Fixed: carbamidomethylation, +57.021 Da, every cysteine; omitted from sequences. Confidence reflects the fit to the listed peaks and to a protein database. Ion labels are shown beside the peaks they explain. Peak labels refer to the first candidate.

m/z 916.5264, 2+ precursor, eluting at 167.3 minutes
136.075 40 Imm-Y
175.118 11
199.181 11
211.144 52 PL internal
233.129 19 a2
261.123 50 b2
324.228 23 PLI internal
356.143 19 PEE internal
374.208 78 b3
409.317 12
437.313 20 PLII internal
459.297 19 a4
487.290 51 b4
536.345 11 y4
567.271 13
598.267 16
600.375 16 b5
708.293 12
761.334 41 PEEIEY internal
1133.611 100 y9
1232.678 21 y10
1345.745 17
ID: YPLIIVPEEIEYLLK
Match probability: 0.90
Other possibilities: -
Chemical formula: C90H142N16O24; Calculated monoisotopic mass: 1831.0383 Da; Error: -0.0 ppm; Explained intensity: 86%; Cleavages seen: 6 of 14; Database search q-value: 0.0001

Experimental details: Material from Mus musculus was analysed. Sample details: material: inferior vena cava tissue; time: postoperative day 7. Digestion was done with trypsin. Recorded on Q Exactive HF.